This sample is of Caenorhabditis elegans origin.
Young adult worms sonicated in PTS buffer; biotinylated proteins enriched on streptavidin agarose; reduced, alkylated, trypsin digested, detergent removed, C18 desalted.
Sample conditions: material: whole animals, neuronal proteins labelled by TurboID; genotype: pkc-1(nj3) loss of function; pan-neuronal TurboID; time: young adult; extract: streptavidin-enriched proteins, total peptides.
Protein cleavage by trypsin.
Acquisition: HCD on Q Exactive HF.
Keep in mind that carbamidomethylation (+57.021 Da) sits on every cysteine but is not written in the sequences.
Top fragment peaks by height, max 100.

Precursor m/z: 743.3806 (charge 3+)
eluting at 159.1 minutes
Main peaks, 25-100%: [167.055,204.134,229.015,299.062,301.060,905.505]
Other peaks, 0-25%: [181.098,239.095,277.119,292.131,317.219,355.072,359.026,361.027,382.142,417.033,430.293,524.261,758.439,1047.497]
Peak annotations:
* 905.505 = y8
* 204.134 = y2
* 758.439 = y7
* 1047.497 = b9
* 317.219 = y3
* 524.261 = b9++
* 292.131 = b2
Top candidate: YQNEKLEAAFEFAQELIGK
Estimated confidence: good
Modifications: none | Chemical formula: C102H154N24O32 | Mass error: +1.7 ppm | Share of listed intensity explained: 32% | Bonds covered: 6 of 18 | Source protein: Valine--tRNA ligase (glp-4, Q9U1Q4) | Residues: 883-901 | Organism: Caenorhabditis elegans | Precursor neutral mass: 2227.120 Da